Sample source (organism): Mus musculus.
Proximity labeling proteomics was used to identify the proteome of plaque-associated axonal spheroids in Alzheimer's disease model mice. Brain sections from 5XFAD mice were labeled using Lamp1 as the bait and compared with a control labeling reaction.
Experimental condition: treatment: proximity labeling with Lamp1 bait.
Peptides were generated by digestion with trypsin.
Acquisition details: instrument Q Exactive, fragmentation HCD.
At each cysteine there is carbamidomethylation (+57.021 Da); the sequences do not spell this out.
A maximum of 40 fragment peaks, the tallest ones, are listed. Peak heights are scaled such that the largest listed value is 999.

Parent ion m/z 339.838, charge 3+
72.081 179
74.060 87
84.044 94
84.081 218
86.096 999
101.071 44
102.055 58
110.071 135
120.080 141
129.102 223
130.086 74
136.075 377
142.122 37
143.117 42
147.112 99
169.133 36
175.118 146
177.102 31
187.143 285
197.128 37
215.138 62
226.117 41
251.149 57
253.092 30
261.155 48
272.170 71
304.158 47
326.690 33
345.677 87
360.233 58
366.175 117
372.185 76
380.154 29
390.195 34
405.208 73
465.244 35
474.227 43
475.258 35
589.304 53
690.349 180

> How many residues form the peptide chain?
It contains 8 residues.

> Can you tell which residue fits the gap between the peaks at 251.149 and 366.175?
Measured gap 115.026 versus residue mass 115.027: a match to aspartate (D).

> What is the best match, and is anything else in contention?
LHDVYENK
Estimated confidence: 99%

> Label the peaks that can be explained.
72.08 = Imm-V, 74.06 = y1^2, 84.04 = Imm-E-18, 84.08 = Imm-K-17, 86.10 = Imm-L/I, 102.06 = Imm-E, 110.07 = Imm-H, 129.10 = y1-18, 130.09 = y1-17, 136.08 = Imm-Y, 147.11 = y1, 251.15 = b2, 253.09 = int. HD, 261.16 = y2, 366.18 = b3, 372.19 = y3-18, 390.20 = y3, 465.24 = b4

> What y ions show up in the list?
y1, y2 and y3.

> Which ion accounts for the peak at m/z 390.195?
Ion: y3. m/z: 390.195. Corresponds to the last 3 residues (ENK), charge 1+.

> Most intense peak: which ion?
The signal at m/z 86.096 is annotated Imm-L/I: the immonium ion of leucine or isoleucine.